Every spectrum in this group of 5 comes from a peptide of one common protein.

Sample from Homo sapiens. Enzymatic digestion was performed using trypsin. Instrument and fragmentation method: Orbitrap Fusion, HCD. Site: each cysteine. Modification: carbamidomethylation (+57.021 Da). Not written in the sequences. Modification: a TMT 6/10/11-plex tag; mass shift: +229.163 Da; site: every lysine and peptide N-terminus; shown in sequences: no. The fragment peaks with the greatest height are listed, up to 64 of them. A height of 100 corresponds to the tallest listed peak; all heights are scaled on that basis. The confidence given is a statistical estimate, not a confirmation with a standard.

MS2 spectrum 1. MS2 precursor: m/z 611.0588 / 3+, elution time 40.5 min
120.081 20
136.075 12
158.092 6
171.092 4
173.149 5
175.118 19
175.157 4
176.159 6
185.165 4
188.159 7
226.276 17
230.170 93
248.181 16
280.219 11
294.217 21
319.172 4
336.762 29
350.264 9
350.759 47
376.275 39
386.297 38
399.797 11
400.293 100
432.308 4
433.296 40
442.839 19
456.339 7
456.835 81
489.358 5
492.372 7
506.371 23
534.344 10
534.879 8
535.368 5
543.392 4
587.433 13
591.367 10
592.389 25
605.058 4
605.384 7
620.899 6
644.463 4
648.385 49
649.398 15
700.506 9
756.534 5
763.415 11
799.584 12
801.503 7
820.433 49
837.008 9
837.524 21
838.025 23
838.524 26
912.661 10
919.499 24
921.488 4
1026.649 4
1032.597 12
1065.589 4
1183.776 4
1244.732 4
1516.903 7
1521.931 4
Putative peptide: KIVEEERLK (confidence 0.90)
Annotated peaks: 400.293 b(3)²⁺, 230.170 whole tag, 350.759 b(2)²⁺, 376.275 y(1), 294.217 b(1)²⁺, 587.433 b(1), 1032.597 y(6), 799.584 b(3), 700.506 b(2), 605.384 prec-NH3³⁺, 489.358 y(2), 1244.732 y(8), 605.058 prec-H2O³⁺

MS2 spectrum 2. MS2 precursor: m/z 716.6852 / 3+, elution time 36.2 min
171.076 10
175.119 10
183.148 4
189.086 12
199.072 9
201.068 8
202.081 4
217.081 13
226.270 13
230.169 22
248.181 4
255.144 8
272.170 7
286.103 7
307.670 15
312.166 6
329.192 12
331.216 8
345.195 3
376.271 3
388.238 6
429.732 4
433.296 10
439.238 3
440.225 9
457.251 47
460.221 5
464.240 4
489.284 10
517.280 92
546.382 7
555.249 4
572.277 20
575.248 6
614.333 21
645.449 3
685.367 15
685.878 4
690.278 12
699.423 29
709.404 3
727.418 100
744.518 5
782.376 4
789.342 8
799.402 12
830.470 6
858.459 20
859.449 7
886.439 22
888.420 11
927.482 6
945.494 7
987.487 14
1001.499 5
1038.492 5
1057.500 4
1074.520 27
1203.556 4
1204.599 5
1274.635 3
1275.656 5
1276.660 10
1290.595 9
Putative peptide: TGEPLMSESTSNIDQGPR (confidence 0.99)
Annotated peaks: 727.418 b(5), 517.280 b(3), 457.251 y(4), 699.423 a(5), 1074.520 b(8), 886.439 y(8), 230.169 whole tag, 614.333 b(4), 858.459 b(6), 572.277 y(5), 685.367 y(6), 987.487 y(9), 217.081 int(SE), 329.192 y(3), 799.402 y(7), 189.086 int(ST), 489.284 a(3), 175.119 y(1), 171.076 int(ST-H2O), 1290.595 y(12), 440.225 y(4)-NH3, 199.072 int(SE-H2O), 331.216 b(1), 255.144 y(2)-NH3, 945.494 b(7), 272.170 y(2), 927.482 b(7)-H2O, 312.166 y(3)-NH3, 388.238 b(2), 1203.556 y(11), 555.249 y(5)-NH3, 1057.500 y(10)-NH3, 782.376 y(7)-NH3, 202.081 int(SN), 439.238 y(4)-H2O, 709.404 b(5)-H2O

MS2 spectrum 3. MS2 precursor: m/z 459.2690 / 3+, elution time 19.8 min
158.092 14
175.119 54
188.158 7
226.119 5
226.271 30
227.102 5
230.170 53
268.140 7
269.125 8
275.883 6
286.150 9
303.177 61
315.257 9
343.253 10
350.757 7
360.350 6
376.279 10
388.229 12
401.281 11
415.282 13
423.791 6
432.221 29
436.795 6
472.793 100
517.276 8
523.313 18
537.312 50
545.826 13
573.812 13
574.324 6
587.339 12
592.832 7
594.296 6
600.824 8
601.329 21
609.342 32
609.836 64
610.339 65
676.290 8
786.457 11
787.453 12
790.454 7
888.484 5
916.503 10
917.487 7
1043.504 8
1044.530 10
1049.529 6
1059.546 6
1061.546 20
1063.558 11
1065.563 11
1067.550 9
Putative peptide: LKEDEQR (confidence 0.99)
Annotated peaks: 472.793 b(4)²⁺, 303.177 y(2), 175.119 y(1), 230.170 whole tag, 537.312 b(5)²⁺, 432.221 y(3), 158.092 y(1)-NH3, 415.282 b(3)²⁺, 343.253 b(1), 315.257 a(1), 286.150 y(2)-NH3, 676.290 y(5), 517.276 y(6)²⁺, 350.757 b(2)²⁺, 592.832 b(6)-NH3²⁺

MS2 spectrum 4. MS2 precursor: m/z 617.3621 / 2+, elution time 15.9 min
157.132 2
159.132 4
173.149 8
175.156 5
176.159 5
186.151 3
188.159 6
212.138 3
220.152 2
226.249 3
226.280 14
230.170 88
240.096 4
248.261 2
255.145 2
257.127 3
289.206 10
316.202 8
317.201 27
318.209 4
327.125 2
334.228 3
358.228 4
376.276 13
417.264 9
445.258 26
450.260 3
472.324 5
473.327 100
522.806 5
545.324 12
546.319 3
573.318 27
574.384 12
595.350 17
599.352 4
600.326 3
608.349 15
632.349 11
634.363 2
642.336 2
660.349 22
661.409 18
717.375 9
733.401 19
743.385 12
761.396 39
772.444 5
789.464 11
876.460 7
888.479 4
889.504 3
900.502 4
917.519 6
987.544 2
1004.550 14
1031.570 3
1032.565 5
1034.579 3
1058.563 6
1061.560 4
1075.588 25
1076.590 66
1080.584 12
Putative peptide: SQQSTPK (confidence 0.99)
Annotated peaks: 473.327 y(2), 230.170 whole tag, 761.396 b(5), 317.201 b(1), 573.318 b(3), 445.258 b(2), 660.349 b(4), 733.401 a(5), 661.409 y(4), 376.276 y(1), 545.324 a(3), 743.385 b(5)-H2O, 789.464 y(5), 289.206 a(1), 417.264 a(2), 917.519 y(6), 772.444 y(5)-NH3, 900.502 y(6)-NH3, 450.260 y(6)-H2O²⁺, 642.336 b(4)-H2O

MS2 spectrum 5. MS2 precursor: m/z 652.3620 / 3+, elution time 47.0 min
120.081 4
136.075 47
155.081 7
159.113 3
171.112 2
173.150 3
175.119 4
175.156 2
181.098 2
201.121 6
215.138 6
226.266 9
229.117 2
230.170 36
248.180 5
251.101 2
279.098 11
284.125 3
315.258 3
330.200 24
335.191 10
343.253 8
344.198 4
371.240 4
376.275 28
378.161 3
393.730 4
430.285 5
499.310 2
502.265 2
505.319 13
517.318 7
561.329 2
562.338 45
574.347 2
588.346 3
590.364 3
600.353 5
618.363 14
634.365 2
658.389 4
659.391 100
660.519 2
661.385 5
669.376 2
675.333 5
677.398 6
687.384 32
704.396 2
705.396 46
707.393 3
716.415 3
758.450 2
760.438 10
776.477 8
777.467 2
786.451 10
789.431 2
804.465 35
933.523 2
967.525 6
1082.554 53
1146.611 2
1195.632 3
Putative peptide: LSSTSVYDLTPGEK (confidence 0.99)
Annotated peaks: 659.391 y(4), 1082.554 b(8), 136.075 immonium Y, 705.396 b(5), 562.338 y(3), 230.170 whole tag, 804.465 b(6), 687.384 b(5)-H2O, 376.275 y(1), 330.200 y(4)²⁺, 618.363 b(4), 505.319 y(2), 279.098 int(YD), 760.438 y(5), 786.451 b(6)-H2O, 343.253 b(1), 517.318 b(3), 155.081 int(PG), 215.138 int(LT), 201.121 int(DL-CO), 967.525 b(7), 677.398 a(5), 600.353 b(4)-H2O, 430.285 b(2), 315.258 a(1), 1195.632 b(9), 284.125 int(PGE), 229.117 int(DL), 251.101 int(YD-CO), 499.310 b(3)-H2O

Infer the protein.
Bromodomain adjacent to zinc finger domain protein 1A (BAZ1A, Q9NRL2).